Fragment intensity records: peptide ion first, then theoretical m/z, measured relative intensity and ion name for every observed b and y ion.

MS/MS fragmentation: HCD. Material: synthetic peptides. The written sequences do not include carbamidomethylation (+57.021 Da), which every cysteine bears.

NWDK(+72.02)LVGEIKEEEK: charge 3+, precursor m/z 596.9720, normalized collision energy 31
1) 147.113: 73% y1+
2) 203.103: 10% y3++
3) 276.155: 53% y2+
4) 301.130: 38% b2+
5) 308.640: 2% b4++
6) 365.182: 12% b5++
7) 405.198: 22% y3+
8) 416.156: 15% b3+
9) 443.227: 3% b7++
10) 481.245: 70% y8++
11) 530.780: 30% y9++
12) 534.241: 31% y4+
13) 587.322: 54% y10++
14) 616.273: 12% b4+
15) 628.338: 3% b10++
16) 662.336: 37% y5+
17) 687.380: 46% y11++
18) 729.357: 14% b5+
19) 744.893: 78% y12++
20) 775.420: 34% y6+
21) 821.902: 1% b13++
22) 837.933: 4% y13++
23) 885.446: 2% b7+
24) 904.462: 10% y7+
25) 961.484: 100% y8+
26) 1060.552: 80% y9+
27) 1173.636: 35% y10+
28) 1373.752: 4% y11+

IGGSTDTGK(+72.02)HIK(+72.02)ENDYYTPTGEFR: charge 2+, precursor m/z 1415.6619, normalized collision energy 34
1) 175.119: 100% y1+
2) 322.187: 27% y2+
3) 508.251: 23% y4+
4) 706.352: 83% y6+
5) 1026.485: 52% b10+
6) 1133.526: 69% y9+
7) 1139.569: 20% b11+
8) 1362.596: 22% y11+
9) 1491.639: 22% y12+
10) 1691.755: 32% y13+

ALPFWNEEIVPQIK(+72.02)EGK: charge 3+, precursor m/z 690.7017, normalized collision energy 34
1) 147.113: 3% y1+
2) 185.128: 6% b2+
3) 204.134: 9% y2+
4) 333.177: 6% y3+
5) 436.248: 44% y7++
6) 533.293: 19% y4+
7) 615.329: 2% b5+
8) 646.377: 19% y5+
9) 774.436: 9% y6+
10) 858.414: 3% b7+
11) 871.488: 100% y7+
12) 970.557: 9% y8+
13) 987.457: 12% b8+
14) 1083.641: 3% y9+
15) 1100.541: 4% b9+

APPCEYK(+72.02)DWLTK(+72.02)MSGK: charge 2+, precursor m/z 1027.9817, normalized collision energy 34
1) 147.113: 48% y1+
2) 169.097: 100% b2+
3) 204.134: 47% y2+
4) 266.150: 21% b3+
5) 291.166: 99% y3+
6) 422.207: 93% y4+
7) 622.323: 74% y5+
8) 723.371: 95% y6+
9) 836.455: 57% y7+
10) 1022.534: 93% y8+
11) 1137.561: 97% y9+
12) 1337.677: 50% y10+
13) 1500.740: 42% y11+
14) 1629.783: 17% y12+

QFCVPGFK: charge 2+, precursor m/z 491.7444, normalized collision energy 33
1) 147.113: 50% y1+
2) 276.134: 40% b2+
3) 294.181: 51% y2+
4) 354.181: 21% y6++
5) 632.286: 20% b5+
6) 689.308: 72% b6+
7) 707.354: 100% y6+

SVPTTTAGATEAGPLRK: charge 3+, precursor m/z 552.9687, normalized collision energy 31
1) 147.113: 100% y1+
2) 187.108: 45% b2+
3) 257.179: 53% y4++
4) 285.690: 6% y5++
5) 385.208: 5% b4+
6) 436.253: 6% y8++
7) 486.256: 1% b5+
8) 513.351: 14% y4+
9) 535.801: 22% y11++
10) 570.372: 39% y5+
11) 586.325: 22% y12++
12) 636.849: 36% y13++
13) 641.409: 38% y6+
14) 658.341: 11% b7+
15) 687.373: 44% y14++
16) 715.362: 3% b8+
17) 735.899: 71% y15++
18) 770.452: 17% y7+
19) 785.433: 3% y16++
20) 871.500: 12% y8+
21) 942.537: 5% y9+
22) 999.558: 20% y10+
23) 1070.595: 7% y11+
24) 1171.643: 4% y12+

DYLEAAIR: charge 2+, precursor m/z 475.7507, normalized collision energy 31
1) 175.119: 33% y1+
2) 215.642: 1% y4++
3) 279.098: 56% b2+
4) 288.203: 6% y2+
5) 336.706: 3% y6++
6) 359.240: 15% y3+
7) 392.182: 5% b3+
8) 418.237: 1% y7++
9) 430.277: 72% y4+
10) 521.224: 1% b4+
11) 559.320: 96% y5+
12) 592.261: 1% b5+
13) 663.298: 1% b6+
14) 672.404: 100% y6+
15) 776.383: 1% b7+
16) 835.467: 2% y7+

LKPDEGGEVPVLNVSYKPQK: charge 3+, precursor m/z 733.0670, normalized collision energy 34
1) 147.113: 9% y1+
2) 242.186: 27% b2+
3) 275.171: 4% y2+
4) 332.195: 1% y5++
5) 339.239: 3% b3+
6) 372.224: 98% y3+
7) 375.711: 7% y6++
8) 413.701: 2% b8++
9) 425.245: 5% y7++
10) 454.266: 1% b4+
11) 463.235: 4% b9++
12) 482.267: 6% y8++
13) 500.319: 24% y4+
14) 511.761: 12% b10++
15) 538.809: 11% y9++
16) 561.295: 5% b11++
17) 583.309: 1% b5+
18) 636.869: 23% y11++
19) 663.382: 18% y5+
20) 686.403: 4% y12++
21) 697.352: 2% b7+
22) 750.414: 86% y6+
23) 779.435: 2% y14++
24) 807.946: 5% y15++
25) 826.394: 25% b8+
26) 849.483: 31% y7+
27) 872.467: 4% y16++
28) 925.463: 67% b9+
29) 929.981: 4% y17++
30) 963.526: 64% y8+
31) 978.507: 27% y18++
32) 1022.515: 7% b10+
33) 1042.555: 1% y19++
34) 1076.610: 46% y9+
35) 1121.584: 37% b11+
36) 1175.678: 7% y10+
37) 1234.668: 7% b12+
38) 1272.731: 100% y11+
39) 1348.711: 5% b13+
40) 1371.799: 8% y12+
41) 1557.864: 1% y14+
42) 1614.885: 2% y15+